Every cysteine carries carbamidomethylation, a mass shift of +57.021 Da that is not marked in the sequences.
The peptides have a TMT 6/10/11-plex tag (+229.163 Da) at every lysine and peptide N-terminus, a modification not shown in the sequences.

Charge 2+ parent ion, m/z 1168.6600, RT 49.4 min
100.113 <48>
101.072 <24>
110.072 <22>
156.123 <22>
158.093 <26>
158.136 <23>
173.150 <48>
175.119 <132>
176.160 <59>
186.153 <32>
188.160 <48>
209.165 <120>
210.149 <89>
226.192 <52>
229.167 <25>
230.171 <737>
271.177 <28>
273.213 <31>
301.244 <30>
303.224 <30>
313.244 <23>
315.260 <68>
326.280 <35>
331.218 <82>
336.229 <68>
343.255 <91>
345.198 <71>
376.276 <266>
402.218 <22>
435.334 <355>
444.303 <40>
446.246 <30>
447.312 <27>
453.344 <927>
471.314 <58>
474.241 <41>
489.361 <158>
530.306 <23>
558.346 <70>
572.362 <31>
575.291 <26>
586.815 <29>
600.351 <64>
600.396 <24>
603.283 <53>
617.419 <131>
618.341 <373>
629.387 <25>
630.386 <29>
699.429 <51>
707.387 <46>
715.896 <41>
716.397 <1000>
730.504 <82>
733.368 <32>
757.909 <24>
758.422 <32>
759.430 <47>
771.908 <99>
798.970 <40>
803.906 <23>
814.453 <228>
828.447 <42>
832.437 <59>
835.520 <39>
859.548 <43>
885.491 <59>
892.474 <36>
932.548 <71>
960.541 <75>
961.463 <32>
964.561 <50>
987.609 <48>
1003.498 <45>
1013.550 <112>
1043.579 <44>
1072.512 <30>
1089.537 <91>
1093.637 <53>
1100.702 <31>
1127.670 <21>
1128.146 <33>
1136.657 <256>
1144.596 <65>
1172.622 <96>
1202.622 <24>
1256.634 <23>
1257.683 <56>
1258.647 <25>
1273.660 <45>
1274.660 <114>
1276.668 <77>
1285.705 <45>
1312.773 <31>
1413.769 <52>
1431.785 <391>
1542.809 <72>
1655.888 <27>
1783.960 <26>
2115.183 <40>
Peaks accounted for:
376.276,y1
489.361,y2
617.419,y3
730.504,y4
859.548,y5
987.609,y6
345.198,b1
474.241,b2
603.283,b3
960.541,b4
803.906,b9^2+
600.396,y3-17
1312.773,y9-64
1043.579,b5-64
1172.622,b6-64
1285.705,b7-64
1413.769,b8-64
1542.809,b9-64
1655.888,b10-64
1783.960,b11-64
446.246,a2
575.291,a3
932.548,a4
1136.657,prec-64^2+
101.072,immonium Q
230.171,tag ion
Top hit: DEEKM[+15.9949]ELQEIQLK, uncertain; DEEKM[+15.9949]EIQEIQLK, uncertain
Leucine and isoleucine cannot be told apart here.
Precursor neutral mass: 2335.305 Da

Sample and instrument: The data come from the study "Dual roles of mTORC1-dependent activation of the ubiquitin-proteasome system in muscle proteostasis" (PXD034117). Sample from Mus musculus. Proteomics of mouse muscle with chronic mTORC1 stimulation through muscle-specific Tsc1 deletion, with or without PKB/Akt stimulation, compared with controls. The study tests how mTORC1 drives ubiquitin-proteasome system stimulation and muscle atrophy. The sample: material: skeletal muscle. Enzyme used for proteolysis: trypsin. Note that the instrument was Q Exactive HF.